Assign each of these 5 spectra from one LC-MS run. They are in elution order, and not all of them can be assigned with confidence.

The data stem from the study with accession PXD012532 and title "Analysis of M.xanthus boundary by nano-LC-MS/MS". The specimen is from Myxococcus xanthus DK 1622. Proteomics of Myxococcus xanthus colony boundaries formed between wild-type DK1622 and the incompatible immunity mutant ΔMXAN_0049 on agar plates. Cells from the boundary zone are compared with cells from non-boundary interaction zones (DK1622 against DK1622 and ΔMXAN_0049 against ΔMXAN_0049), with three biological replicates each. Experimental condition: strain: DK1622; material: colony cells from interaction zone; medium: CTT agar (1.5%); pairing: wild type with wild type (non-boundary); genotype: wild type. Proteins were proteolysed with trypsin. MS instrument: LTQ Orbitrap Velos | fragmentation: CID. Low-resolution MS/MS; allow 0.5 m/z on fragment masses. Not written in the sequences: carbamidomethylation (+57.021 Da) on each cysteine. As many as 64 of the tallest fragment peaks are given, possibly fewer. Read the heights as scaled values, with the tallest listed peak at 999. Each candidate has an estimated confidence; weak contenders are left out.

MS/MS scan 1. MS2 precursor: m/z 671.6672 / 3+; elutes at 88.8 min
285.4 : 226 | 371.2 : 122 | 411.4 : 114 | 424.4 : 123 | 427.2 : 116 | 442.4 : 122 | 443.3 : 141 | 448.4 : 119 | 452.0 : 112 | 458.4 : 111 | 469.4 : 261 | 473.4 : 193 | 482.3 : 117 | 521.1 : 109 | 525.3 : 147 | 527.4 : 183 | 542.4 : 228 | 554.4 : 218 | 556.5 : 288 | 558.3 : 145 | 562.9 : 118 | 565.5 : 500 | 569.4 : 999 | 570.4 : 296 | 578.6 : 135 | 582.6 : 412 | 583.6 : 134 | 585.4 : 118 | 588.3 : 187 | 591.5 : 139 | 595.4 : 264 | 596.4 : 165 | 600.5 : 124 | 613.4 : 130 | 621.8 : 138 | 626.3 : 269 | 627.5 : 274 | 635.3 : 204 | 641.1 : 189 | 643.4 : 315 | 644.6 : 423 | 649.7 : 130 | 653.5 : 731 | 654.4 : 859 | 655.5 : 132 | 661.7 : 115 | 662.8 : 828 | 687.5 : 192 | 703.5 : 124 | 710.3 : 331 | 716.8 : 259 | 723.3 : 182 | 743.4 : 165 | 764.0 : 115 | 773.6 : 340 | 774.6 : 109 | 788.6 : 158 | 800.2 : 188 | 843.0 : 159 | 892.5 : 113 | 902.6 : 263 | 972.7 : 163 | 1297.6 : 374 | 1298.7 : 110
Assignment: YFLGNPGSGFAGEFPTPVR - leaning, 70%
Fragment matches:
285.4 : 226 "y5²⁺" | 371.2 : 122 "y3" | 411.4 : 114 "unassigned" | 424.4 : 123 "b3" | 427.2 : 116 "unassigned" | 442.4 : 122 "unassigned" | 443.3 : 141 "unassigned" | 448.4 : 119 "unassigned" | 452.0 : 112 "y8²⁺" | 458.4 : 111 "unassigned" | 469.4 : 261 "unassigned" | 473.4 : 193 "unassigned" | 482.3 : 117 "unassigned" | 521.1 : 109 "b10²⁺" | 525.3 : 147 "unassigned" | 527.4 : 183 "unassigned" | 542.4 : 228 "unassigned" | 554.4 : 218 "unassigned" | 556.5 : 288 "b11²⁺" | 558.3 : 145 "unassigned" | 562.9 : 118 "unassigned" | 565.5 : 500 "unassigned" | 569.4 : 999 "y5" | 570.4 : 296 "y5 isotope" | 578.6 : 135 "unassigned" | 582.6 : 412 "unassigned" | 583.6 : 134 "unassigned" | 585.4 : 118 "unassigned" | 588.3 : 187 "unassigned" | 591.5 : 139 "unassigned" | 595.4 : 264 "b5" | 596.4 : 165 "unassigned" | 600.5 : 124 "unassigned" | 613.4 : 130 "unassigned" | 621.8 : 138 "unassigned" | 626.3 : 269 "unassigned" | 627.5 : 274 "unassigned" | 635.3 : 204 "unassigned" | 641.1 : 189 "unassigned" | 643.4 : 315 "unassigned" | 644.6 : 423 "unassigned" | 649.7 : 130 "b13²⁺" | 653.5 : 731 "unassigned" | 654.4 : 859 "unassigned" | 655.5 : 132 "unassigned" | 661.7 : 115 "y13²⁺" | 662.8 : 828 "unassigned" | 687.5 : 192 "unassigned" | 703.5 : 124 "unassigned" | 710.3 : 331 "y14²⁺" | 716.8 : 259 "unassigned" | 723.3 : 182 "b14²⁺" | 743.4 : 165 "unassigned" | 764.0 : 115 "unassigned" | 773.6 : 340 "unassigned" | 774.6 : 109 "unassigned" | 788.6 : 158 "unassigned" | 800.2 : 188 "unassigned" | 843.0 : 159 "unassigned" | 892.5 : 113 "unassigned" | 902.6 : 263 "y8" | 972.7 : 163 "unassigned" | 1297.6 : 374 "b13" | 1298.7 : 110 "b13 isotope"

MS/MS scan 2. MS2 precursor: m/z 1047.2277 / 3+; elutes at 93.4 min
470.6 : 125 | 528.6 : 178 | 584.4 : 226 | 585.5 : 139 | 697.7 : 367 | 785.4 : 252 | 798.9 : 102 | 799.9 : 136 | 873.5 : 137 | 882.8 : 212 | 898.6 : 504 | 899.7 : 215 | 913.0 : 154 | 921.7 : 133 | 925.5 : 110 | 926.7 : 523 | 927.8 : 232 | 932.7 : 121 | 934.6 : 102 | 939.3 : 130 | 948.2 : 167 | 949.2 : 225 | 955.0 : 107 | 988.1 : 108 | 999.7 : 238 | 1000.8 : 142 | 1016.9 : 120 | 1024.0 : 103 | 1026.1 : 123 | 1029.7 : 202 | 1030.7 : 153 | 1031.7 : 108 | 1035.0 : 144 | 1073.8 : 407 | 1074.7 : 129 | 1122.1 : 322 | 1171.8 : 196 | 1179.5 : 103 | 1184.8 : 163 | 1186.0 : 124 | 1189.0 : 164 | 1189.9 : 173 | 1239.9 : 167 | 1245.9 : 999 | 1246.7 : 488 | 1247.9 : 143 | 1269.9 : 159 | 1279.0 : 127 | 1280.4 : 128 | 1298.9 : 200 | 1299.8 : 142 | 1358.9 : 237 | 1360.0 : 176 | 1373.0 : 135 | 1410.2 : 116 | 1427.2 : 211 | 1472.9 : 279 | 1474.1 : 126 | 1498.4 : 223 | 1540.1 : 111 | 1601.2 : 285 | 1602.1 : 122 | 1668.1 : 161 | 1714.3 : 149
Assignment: IREEGTVITGQNQLQNLGDFGATLGGPILK - confident, 99%
Fragment matches:
470.6 : 125 "y4" | 528.6 : 178 "b4" | 584.4 : 226 "y6" | 585.5 : 139 "unassigned" | 697.7 : 367 "y7" | 785.4 : 252 "b7" | 798.9 : 102 "y8" | 799.9 : 136 "unassigned" | 873.5 : 137 "unassigned" | 882.8 : 212 "b16-H2O²⁺" | 898.6 : 504 "b8" | 899.7 : 215 "b8 isotope" | 913.0 : 154 "unassigned" | 921.7 : 133 "y18²⁺" | 925.5 : 110 "unassigned" | 926.7 : 523 "y10" | 927.8 : 232 "y10 isotope" | 932.7 : 121 "unassigned" | 934.6 : 102 "unassigned" | 939.3 : 130 "b17-H2O²⁺" | 948.2 : 167 "b17²⁺" | 949.2 : 225 "unassigned" | 955.0 : 107 "unassigned" | 988.1 : 108 "unassigned" | 999.7 : 238 "b9" | 1000.8 : 142 "b9 isotope" | 1016.9 : 120 "unassigned" | 1024.0 : 103 "unassigned" | 1026.1 : 123 "unassigned" | 1029.7 : 202 "unassigned" | 1030.7 : 153 "unassigned" | 1031.7 : 108 "unassigned" | 1035.0 : 144 "unassigned" | 1073.8 : 407 "y11" | 1074.7 : 129 "y11 isotope" | 1122.1 : 322 "unassigned" | 1171.8 : 196 "b22²⁺ or y12-NH3" | 1179.5 : 103 "unassigned" | 1184.8 : 163 "b11" | 1186.0 : 124 "b11 isotope" | 1189.0 : 164 "y12" | 1189.9 : 173 "unassigned" | 1239.9 : 167 "unassigned" | 1245.9 : 999 "y13" | 1246.7 : 488 "y13 isotope" | 1247.9 : 143 "unassigned" | 1269.9 : 159 "unassigned" | 1279.0 : 127 "unassigned" | 1280.4 : 128 "unassigned" | 1298.9 : 200 "b12" | 1299.8 : 142 "b12 isotope" | 1358.9 : 237 "y14" | 1360.0 : 176 "y14 isotope" | 1373.0 : 135 "unassigned" | 1410.2 : 116 "unassigned" | 1427.2 : 211 "unassigned" | 1472.9 : 279 "y15" | 1474.1 : 126 "unassigned" | 1498.4 : 223 "unassigned" | 1540.1 : 111 "b14" | 1601.2 : 285 "y16" | 1602.1 : 122 "y16 isotope" | 1668.1 : 161 "b15" | 1714.3 : 149 "y17"

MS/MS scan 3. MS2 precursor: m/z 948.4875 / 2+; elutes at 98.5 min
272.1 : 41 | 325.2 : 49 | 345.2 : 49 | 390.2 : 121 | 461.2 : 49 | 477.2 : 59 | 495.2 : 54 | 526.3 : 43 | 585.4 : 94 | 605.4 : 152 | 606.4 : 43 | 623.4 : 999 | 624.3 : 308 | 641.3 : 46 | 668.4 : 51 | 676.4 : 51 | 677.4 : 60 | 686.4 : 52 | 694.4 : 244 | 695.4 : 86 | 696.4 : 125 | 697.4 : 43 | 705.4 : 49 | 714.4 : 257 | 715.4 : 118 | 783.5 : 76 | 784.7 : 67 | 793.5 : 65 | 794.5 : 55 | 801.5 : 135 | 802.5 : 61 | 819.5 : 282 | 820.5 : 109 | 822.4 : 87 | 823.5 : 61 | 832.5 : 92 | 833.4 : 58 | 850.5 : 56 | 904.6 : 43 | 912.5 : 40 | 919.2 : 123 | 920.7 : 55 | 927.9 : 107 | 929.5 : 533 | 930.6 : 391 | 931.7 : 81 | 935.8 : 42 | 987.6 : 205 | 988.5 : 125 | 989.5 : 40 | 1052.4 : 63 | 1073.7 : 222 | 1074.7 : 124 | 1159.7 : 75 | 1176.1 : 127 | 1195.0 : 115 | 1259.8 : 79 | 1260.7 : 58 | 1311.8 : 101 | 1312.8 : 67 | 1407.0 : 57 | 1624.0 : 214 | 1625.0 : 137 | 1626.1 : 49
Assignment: RVTTGRIECVVM(+15.99)TSNR with an M+1 precursor - doubtful, 25%; alternatively YPVEFWPTLYVIDPR with an M+1 precursor - doubtful, 25%
Fragment matches for the first candidate:
272.1 : 41 "y2-NH3" | 325.2 : 49 "unassigned" | 345.2 : 49 "unassigned" | 390.2 : 121 "unassigned" | 461.2 : 49 "unassigned" | 477.2 : 59 "y4" | 495.2 : 54 "unassigned" | 526.3 : 43 "unassigned" | 585.4 : 94 "unassigned" | 605.4 : 152 "unassigned" | 606.4 : 43 "unassigned" | 623.4 : 999 "unassigned" | 624.3 : 308 "unassigned" | 641.3 : 46 "unassigned" | 668.4 : 51 "unassigned" | 676.4 : 51 "unassigned" | 677.4 : 60 "unassigned" | 686.4 : 52 "unassigned" | 694.4 : 244 "unassigned" | 695.4 : 86 "unassigned" | 696.4 : 125 "unassigned" | 697.4 : 43 "unassigned" | 705.4 : 49 "y6-H2O" | 714.4 : 257 "unassigned" | 715.4 : 118 "unassigned" | 783.5 : 76 "unassigned" | 784.7 : 67 "unassigned" | 793.5 : 65 "unassigned" | 794.5 : 55 "unassigned" | 801.5 : 135 "unassigned" | 802.5 : 61 "unassigned" | 819.5 : 282 "unassigned" | 820.5 : 109 "unassigned" | 822.4 : 87 "y7" | 823.5 : 61 "unassigned" | 832.5 : 92 "unassigned" | 833.4 : 58 "unassigned" | 850.5 : 56 "unassigned" | 904.6 : 43 "unassigned" | 912.5 : 40 "unassigned" | 919.2 : 123 "unassigned" | 920.7 : 55 "unassigned" | 927.9 : 107 "unassigned" | 929.5 : 533 "unassigned" | 930.6 : 391 "unassigned" | 931.7 : 81 "unassigned" | 935.8 : 42 "unassigned" | 987.6 : 205 "unassigned" | 988.5 : 125 "unassigned" | 989.5 : 40 "unassigned" | 1052.4 : 63 "unassigned" | 1073.7 : 222 "b9" | 1074.7 : 124 "b9 isotope" | 1159.7 : 75 "unassigned" | 1176.1 : 127 "unassigned" | 1195.0 : 115 "unassigned" | 1259.8 : 79 "unassigned" | 1260.7 : 58 "unassigned" | 1311.8 : 101 "unassigned" | 1312.8 : 67 "unassigned" | 1407.0 : 57 "unassigned" | 1624.0 : 214 "unassigned" | 1625.0 : 137 "unassigned" | 1626.1 : 49 "unassigned"

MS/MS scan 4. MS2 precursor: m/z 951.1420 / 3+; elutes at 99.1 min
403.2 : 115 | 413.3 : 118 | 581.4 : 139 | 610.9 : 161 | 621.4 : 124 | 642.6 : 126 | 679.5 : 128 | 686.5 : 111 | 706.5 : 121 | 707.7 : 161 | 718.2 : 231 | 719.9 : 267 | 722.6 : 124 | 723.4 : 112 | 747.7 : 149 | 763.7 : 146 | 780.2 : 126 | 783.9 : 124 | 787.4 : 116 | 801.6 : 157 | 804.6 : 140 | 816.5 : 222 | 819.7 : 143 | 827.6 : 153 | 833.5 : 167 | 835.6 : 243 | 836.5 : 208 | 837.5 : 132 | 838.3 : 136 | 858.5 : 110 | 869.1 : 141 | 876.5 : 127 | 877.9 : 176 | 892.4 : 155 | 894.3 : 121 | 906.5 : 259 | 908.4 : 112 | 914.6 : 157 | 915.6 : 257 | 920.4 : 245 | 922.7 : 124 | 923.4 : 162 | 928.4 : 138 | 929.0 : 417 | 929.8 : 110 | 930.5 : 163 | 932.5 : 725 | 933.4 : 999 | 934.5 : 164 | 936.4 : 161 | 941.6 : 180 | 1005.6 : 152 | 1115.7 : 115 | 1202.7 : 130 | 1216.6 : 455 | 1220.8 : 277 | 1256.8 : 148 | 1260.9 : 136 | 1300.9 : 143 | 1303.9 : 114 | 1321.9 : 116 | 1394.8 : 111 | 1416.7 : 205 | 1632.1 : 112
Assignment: IAFAPEDALGGNFLNTPWESVQTAFR - fairly confident, 85%
Fragment matches:
403.2 : 115 "b4" | 413.3 : 118 "unassigned" | 581.4 : 139 "unassigned" | 610.9 : 161 "y10²⁺" | 621.4 : 124 "unassigned" | 642.6 : 126 "unassigned" | 679.5 : 128 "unassigned" | 686.5 : 111 "unassigned" | 706.5 : 121 "unassigned" | 707.7 : 161 "unassigned" | 718.2 : 231 "unassigned" | 719.9 : 267 "unassigned" | 722.6 : 124 "unassigned" | 723.4 : 112 "unassigned" | 747.7 : 149 "unassigned" | 763.7 : 146 "unassigned" | 780.2 : 126 "unassigned" | 783.9 : 124 "unassigned" | 787.4 : 116 "a8" | 801.6 : 157 "unassigned" | 804.6 : 140 "unassigned" | 816.5 : 222 "b16²⁺" | 819.7 : 143 "unassigned" | 827.6 : 153 "unassigned" | 833.5 : 167 "unassigned" | 835.6 : 243 "unassigned" | 836.5 : 208 "unassigned" | 837.5 : 132 "unassigned" | 838.3 : 136 "unassigned" | 858.5 : 110 "unassigned" | 869.1 : 141 "unassigned" | 876.5 : 127 "unassigned" | 877.9 : 176 "unassigned" | 892.4 : 155 "unassigned" | 894.3 : 121 "unassigned" | 906.5 : 259 "unassigned" | 908.4 : 112 "unassigned" | 914.6 : 157 "unassigned" | 915.6 : 257 "unassigned" | 920.4 : 245 "y8-NH3" | 922.7 : 124 "unassigned" | 923.4 : 162 "unassigned" | 928.4 : 138 "b9" | 929.0 : 417 "unassigned" | 929.8 : 110 "unassigned" | 930.5 : 163 "unassigned" | 932.5 : 725 "unassigned" | 933.4 : 999 "unassigned" | 934.5 : 164 "unassigned" | 936.4 : 161 "unassigned" | 941.6 : 180 "unassigned" | 1005.6 : 152 "unassigned" | 1115.7 : 115 "b21²⁺" | 1202.7 : 130 "unassigned" | 1216.6 : 455 "y22-NH3²⁺ or y22-H2O²⁺" | 1220.8 : 277 "unassigned" | 1256.8 : 148 "b24-H2O²⁺" | 1260.9 : 136 "y23²⁺" | 1300.9 : 143 "unassigned" | 1303.9 : 114 "unassigned" | 1321.9 : 116 "y11" | 1394.8 : 111 "unassigned" | 1416.7 : 205 "b14" | 1632.1 : 112 "unassigned"

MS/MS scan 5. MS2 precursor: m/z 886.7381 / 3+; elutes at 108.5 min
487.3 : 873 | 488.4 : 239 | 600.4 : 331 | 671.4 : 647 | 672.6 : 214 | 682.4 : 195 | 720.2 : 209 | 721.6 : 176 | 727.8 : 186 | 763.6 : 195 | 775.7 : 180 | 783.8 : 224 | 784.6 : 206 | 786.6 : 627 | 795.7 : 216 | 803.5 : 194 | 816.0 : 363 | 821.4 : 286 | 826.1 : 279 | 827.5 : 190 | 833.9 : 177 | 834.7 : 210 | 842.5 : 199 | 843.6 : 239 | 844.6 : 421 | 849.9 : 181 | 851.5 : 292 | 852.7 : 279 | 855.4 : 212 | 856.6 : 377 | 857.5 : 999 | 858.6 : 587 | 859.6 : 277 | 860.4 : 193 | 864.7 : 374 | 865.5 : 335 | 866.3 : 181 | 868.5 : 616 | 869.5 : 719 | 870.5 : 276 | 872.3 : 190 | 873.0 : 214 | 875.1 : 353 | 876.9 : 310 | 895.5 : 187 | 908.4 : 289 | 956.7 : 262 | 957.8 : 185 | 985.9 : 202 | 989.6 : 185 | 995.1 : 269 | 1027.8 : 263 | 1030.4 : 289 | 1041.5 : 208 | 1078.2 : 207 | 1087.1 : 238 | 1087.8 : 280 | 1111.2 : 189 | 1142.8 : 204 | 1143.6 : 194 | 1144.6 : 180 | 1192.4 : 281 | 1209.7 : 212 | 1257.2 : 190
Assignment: VDDEGNTIKDETDFTVADAIPGSAR with a sodium ion in place of a proton (+21.982 Da) (unlocalised) - tentative, 40%
Fragment matches:
487.3 : 873 "y5" | 488.4 : 239 "y5 isotope" | 600.4 : 331 "y6" | 671.4 : 647 "y7 or y13²⁺" | 672.6 : 214 "unassigned" | 682.4 : 195 "unassigned" | 720.2 : 209 "unassigned" | 721.6 : 176 "unassigned" | 727.8 : 186 "unassigned" | 763.6 : 195 "unassigned" | 775.7 : 180 "unassigned" | 783.8 : 224 "unassigned" | 784.6 : 206 "unassigned" | 786.6 : 627 "y8 or y15²⁺" | 795.7 : 216 "unassigned" | 803.5 : 194 "unassigned" | 816.0 : 363 "unassigned" | 821.4 : 286 "unassigned" | 826.1 : 279 "unassigned" | 827.5 : 190 "b8-NH3" | 833.9 : 177 "unassigned" | 834.7 : 210 "unassigned" | 842.5 : 199 "unassigned" | 843.6 : 239 "unassigned" | 844.6 : 421 "unassigned" | 849.9 : 181 "unassigned" | 851.5 : 292 "unassigned" | 852.7 : 279 "unassigned" | 855.4 : 212 "unassigned" | 856.6 : 377 "unassigned" | 857.5 : 999 "y9" | 858.6 : 587 "y9 isotope" | 859.6 : 277 "unassigned" | 860.4 : 193 "unassigned" | 864.7 : 374 "unassigned" | 865.5 : 335 "unassigned" | 866.3 : 181 "unassigned" | 868.5 : 616 "unassigned" | 869.5 : 719 "unassigned" | 870.5 : 276 "unassigned" | 872.3 : 190 "unassigned" | 873.0 : 214 "unassigned" | 875.1 : 353 "unassigned" | 876.9 : 310 "unassigned" | 895.5 : 187 "unassigned" | 908.4 : 289 "unassigned" | 956.7 : 262 "y10" | 957.8 : 185 "y10 isotope" | 985.9 : 202 "unassigned" | 989.6 : 185 "unassigned" | 995.1 : 269 "unassigned" | 1027.8 : 263 "unassigned" | 1030.4 : 289 "b19²⁺" | 1041.5 : 208 "unassigned" | 1078.2 : 207 "unassigned" | 1087.1 : 238 "unassigned" | 1087.8 : 280 "unassigned" | 1111.2 : 189 "unassigned" | 1142.8 : 204 "unassigned" | 1143.6 : 194 "unassigned" | 1144.6 : 180 "unassigned" | 1192.4 : 281 "unassigned" | 1209.7 : 212 "unassigned" | 1257.2 : 190 "unassigned"